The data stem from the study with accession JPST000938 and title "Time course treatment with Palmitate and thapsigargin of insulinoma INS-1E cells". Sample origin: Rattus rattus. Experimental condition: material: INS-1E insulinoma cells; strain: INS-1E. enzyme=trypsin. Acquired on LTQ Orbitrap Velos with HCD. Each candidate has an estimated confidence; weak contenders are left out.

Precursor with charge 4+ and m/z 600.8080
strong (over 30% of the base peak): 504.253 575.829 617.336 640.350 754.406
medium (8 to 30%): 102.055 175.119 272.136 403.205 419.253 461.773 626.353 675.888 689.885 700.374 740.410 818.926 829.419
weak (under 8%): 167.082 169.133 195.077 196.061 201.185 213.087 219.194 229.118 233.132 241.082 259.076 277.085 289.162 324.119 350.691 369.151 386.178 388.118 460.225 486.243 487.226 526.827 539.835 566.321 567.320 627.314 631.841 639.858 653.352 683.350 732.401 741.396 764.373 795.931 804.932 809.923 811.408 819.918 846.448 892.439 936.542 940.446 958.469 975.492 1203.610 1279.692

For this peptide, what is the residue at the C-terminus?
R (arginine).

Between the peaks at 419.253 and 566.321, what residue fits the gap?
The difference is 147.068, which corresponds to phenylalanine (F), residue mass 147.068.

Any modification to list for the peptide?
Yes, it has an iTRAQ 8-plex tag on the N-terminus and oxidation on M12.

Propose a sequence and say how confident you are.
[+304.2054]-NFSLRIDEVEEM[+15.9949]LTNNR
How sure: very high

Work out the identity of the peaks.
102.055: imm. E, 175.119: y1, 229.118: int ID, 259.076: int EM[+15.9949]-H2O, 272.136: y2-NH3, 277.085: int EM[+15.9949], 289.162: y2, 386.178: y3-NH3, 403.205: y3, 419.253: b1, 461.773: b5^2, 486.243: y4-H2O, 487.226: y4-NH3, 504.253: y4, 566.321: b2, 567.320: b7-NH3^2, 575.829: b7^2, 617.336: y5, 631.841: b8-NH3^2, 640.350: b8^2, 653.352: b3, 689.885: b9^2, 700.374: y6-CH4SO, 754.406: b10^2, 764.373: y6, 809.923: b11-H2O^2, 818.926: b11^2, 829.419: y7-CH4SO, 892.439: b12^2, 958.469: y8-CH4SO, 1279.692: b8